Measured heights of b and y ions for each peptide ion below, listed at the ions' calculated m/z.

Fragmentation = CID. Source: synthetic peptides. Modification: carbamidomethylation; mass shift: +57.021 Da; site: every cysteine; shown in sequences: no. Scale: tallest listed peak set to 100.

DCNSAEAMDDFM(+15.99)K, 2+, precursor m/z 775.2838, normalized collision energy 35
peak(276.065, 12) b2
peak(294.148, 3) y2
peak(390.108, 5) b3
peak(437.178, 1) y7²⁺
peak(441.217, 13) y3
peak(477.140, 15) b4
peak(537.218, 1) y9²⁺
peak(548.177, 16) b5
peak(556.244, 23) y4
peak(637.755, 4) y11²⁺
peak(671.271, 72) y5
peak(677.220, 37) b6
peak(717.770, 7) y12²⁺
peak(748.257, 31) b7
peak(802.311, 70) y6
peak(873.348, 100) y7
peak(879.297, 27) b8
peak(994.324, 16) b9
peak(1002.391, 82) y8
peak(1073.428, 42) y9
peak(1109.351, 7) b10
peak(1160.460, 27) y10
peak(1256.419, 6) b11
peak(1274.503, 29) y11
peak(1403.455, 13) b12

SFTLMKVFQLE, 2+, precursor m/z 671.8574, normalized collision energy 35
peak(235.108, 6) b2
peak(261.145, 38) y2
peak(336.155, 11) b3
peak(382.221, 1) y6²⁺
peak(389.203, 28) y3
peak(404.225, 1) b7²⁺
peak(447.741, 1) y7²⁺
peak(449.239, 10) b4
peak(477.760, 1) b8²⁺
peak(504.283, 5) y8²⁺
peak(536.271, 33) y4
peak(541.789, 16) b9²⁺
peak(554.807, 14) y9²⁺
peak(580.280, 24) b5
peak(598.331, 93) b10²⁺
peak(628.341, 3) y10²⁺
peak(635.340, 20) y5
peak(708.375, 13) b6
peak(763.435, 46) y6
peak(807.443, 44) b7
peak(894.475, 56) y7
peak(954.512, 64) b8
peak(1007.559, 22) y8
peak(1082.570, 100) b9
peak(1108.607, 29) y9
peak(1195.654, 18) b10
peak(1255.676, 1) y10

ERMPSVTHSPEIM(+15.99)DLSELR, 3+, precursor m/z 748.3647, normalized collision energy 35
peak(286.151, 4) b2
peak(288.203, 25) y2
peak(301.142, 2) b5²⁺
peak(309.184, 2) y5²⁺
peak(401.200, 4) b7²⁺
peak(417.191, 6) b3
peak(417.246, 6) y3
peak(440.216, 4) y7²⁺
peak(469.729, 22) b8²⁺
peak(504.278, 38) y4
peak(513.245, 66) b9²⁺
peak(514.244, 28) b4
peak(561.279, 3) y9²⁺
peak(561.772, 3) b10²⁺
peak(601.276, 9) b5
peak(609.805, 76) y10²⁺
peak(617.362, 54) y5
peak(626.293, 20) b11²⁺
peak(653.321, 36) y11²⁺
peak(682.835, 23) b12²⁺
peak(700.345, 59) b6
peak(721.851, 100) y12²⁺
peak(732.389, 30) y6
peak(756.353, 6) b13²⁺
peak(772.375, 14) y13²⁺
peak(801.392, 23) b7
peak(813.866, 25) b14²⁺
peak(821.909, 5) y14²⁺
peak(865.425, 7) y15²⁺
peak(870.408, 12) b15²⁺
peak(879.424, 23) y7
peak(913.924, 11) b16²⁺
peak(913.951, 11) y16²⁺
peak(938.451, 34) b8
peak(978.445, 32) b17²⁺
peak(979.471, 20) y17²⁺
peak(992.508, 27) y8
peak(1025.483, 36) b9
peak(1034.988, 15) b18²⁺
peak(1057.522, 7) y18²⁺
peak(1121.551, 8) y9
peak(1122.536, 5) b10
peak(1218.604, 69) y10
peak(1251.579, 1) b11
peak(1305.635, 17) y11
peak(1364.663, 1) b12
peak(1511.698, 1) b13
peak(1543.742, 1) y13
peak(1642.811, 1) y14